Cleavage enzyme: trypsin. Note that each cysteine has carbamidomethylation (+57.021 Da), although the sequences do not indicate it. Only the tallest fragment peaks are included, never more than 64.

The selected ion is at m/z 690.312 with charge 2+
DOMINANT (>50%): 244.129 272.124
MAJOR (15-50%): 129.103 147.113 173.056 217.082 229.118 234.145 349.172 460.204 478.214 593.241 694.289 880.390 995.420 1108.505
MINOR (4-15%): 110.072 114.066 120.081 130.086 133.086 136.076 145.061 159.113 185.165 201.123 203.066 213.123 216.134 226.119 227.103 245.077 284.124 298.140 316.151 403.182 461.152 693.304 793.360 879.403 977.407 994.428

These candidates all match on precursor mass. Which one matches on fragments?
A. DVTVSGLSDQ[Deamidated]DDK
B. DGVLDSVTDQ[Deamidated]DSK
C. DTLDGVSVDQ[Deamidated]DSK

Final answer: B, DGVLDSVTDQ[Deamidated]DSK. Matched b and y ions: 2 for A, 12 for B and 6 for C.

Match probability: 0.99
Peaks accounted for:
147.113: y1
234.145: y2
349.172: y3
478.214: y4
593.241: y5
694.289: y6
793.360: y7
880.390: y8
995.420: y9
1108.505: y10
173.056: b2
272.124: b3
129.103: y1-H2O
130.086: y1-NH3
216.134: y2-H2O
460.204: y4-H2O
977.407: y9-H2O
145.061: a2
244.129: a3
201.123: VT internal
203.066: DS internal
217.082: TD internal
229.118: LD internal
245.077: DQ[Deamidated] internal
298.140: LDS-H2O internal
316.151: LDS internal
403.182: DSVT internal
461.152: TDQ[Deamidated]D internal